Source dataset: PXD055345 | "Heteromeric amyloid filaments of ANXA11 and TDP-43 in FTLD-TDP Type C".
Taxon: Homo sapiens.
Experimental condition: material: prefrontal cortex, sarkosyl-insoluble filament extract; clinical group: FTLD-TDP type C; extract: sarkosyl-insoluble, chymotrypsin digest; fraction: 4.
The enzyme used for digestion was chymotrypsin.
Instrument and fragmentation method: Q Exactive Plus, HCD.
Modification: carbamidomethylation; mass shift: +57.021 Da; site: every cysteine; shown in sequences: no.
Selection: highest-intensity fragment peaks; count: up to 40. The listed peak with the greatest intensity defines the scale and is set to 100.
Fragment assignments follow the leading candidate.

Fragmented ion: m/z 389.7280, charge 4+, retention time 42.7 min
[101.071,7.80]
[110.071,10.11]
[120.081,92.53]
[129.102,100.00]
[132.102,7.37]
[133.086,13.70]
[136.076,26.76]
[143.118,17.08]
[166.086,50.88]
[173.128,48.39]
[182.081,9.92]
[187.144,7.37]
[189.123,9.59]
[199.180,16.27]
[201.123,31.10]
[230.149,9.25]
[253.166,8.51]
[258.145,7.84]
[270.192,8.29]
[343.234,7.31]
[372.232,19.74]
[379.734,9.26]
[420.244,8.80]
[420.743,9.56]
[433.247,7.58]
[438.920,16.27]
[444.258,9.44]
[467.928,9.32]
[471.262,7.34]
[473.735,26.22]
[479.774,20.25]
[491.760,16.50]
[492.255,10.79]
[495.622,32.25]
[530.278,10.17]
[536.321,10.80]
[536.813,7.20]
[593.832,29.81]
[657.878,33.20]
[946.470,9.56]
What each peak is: 101.071 [a2]; 132.102 [y1]; 379.734 [y6++]; 438.920 [y11+++]; 444.258 [y7++]; 471.262 [y8-NH3++]; 479.774 [y8++]; 495.622 [y13+++]; 536.321 [y9++]; 593.832 [y10++]; 657.878 [y11++]
Top hit: AGLKDLAEERRGKL, probability 99%
Modifications: none
Molecular formula: C66H118N22O21
Bonds covered: 8 of 13